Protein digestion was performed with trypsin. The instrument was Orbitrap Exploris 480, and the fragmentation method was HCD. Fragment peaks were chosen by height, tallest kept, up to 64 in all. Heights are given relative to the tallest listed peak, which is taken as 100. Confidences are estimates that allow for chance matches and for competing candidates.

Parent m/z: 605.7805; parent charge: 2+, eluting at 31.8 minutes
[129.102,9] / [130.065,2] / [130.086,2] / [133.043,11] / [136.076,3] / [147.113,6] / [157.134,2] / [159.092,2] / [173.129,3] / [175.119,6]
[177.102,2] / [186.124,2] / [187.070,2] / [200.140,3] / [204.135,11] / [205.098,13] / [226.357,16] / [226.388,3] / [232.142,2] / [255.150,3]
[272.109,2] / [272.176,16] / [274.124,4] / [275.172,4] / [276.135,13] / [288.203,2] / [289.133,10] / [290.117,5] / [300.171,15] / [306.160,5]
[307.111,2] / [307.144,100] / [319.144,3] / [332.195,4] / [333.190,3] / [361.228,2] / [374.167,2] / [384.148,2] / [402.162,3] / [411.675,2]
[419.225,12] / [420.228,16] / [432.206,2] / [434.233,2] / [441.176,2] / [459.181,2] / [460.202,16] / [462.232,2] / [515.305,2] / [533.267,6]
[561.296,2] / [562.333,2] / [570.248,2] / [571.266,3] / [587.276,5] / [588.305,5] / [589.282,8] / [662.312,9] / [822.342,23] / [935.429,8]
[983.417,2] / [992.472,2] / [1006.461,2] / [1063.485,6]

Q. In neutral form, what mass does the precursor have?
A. That works out to 1209.546 Da: (m/z − 1.00728) × 2.

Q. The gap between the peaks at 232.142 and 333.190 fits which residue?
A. The distance between the peaks is 101.048, which fits the residue mass of threonine (T), 101.048.

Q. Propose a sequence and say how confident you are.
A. FGALC[Carbamidomethyl]EAETGR (very strong)

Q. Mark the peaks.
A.
133.043,C(cam) immonium
175.119,y1
177.102,a2
205.098,b2
232.142,y2
276.135,b3
333.190,y3
411.675,y7^2
462.232,y4
533.267,y5
662.312,y6
822.342,y7
935.429,y8
1006.461,y9
1063.485,y10

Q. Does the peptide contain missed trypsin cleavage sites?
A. Zero.

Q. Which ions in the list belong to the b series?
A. b2 and b3.